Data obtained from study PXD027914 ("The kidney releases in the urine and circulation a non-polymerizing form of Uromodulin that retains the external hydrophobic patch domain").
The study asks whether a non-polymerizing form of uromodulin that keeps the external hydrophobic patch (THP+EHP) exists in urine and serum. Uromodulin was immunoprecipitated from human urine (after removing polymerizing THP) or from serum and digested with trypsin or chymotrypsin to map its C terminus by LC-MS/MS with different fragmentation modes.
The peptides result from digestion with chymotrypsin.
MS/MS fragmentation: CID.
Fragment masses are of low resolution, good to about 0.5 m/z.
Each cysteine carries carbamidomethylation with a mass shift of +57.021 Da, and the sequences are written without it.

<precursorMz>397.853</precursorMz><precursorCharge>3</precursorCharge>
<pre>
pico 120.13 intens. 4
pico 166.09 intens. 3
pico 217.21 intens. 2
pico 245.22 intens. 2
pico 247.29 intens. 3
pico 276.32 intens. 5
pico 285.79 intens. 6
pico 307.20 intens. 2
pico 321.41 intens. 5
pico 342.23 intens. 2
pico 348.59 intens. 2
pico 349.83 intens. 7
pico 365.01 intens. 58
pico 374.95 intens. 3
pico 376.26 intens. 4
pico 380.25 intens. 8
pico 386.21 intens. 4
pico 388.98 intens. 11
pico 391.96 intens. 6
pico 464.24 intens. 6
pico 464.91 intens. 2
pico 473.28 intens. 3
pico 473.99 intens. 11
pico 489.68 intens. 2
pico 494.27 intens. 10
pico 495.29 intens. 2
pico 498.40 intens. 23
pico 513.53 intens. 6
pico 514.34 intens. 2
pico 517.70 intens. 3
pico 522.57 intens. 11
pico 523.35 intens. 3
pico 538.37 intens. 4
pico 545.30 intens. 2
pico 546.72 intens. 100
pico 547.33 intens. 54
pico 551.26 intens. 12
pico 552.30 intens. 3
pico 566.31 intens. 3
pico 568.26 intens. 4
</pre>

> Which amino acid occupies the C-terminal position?
Phenylalanine, written F.

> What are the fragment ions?
166.09	y1
551.26	y4
349.83	y5++
498.40	y7++
546.72	y8++
365.01	y8+++
494.27	b4
120.13	immonium F
495.29	b4 isotope
552.30	y4 isotope

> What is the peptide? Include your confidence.
VPCHFPCKF
Probability: 99%
Alternatives: none close

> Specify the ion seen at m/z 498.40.
The annotation at m/z 498.40 is y7++, which stands for the last 7 residues (CHFPCKF), charge 2+.

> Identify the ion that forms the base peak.
The annotation at m/z 546.72 is y8++, which stands for the last 8 residues (PCHFPCKF), charge 2+.

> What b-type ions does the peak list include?
b4.

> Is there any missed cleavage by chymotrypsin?
None present.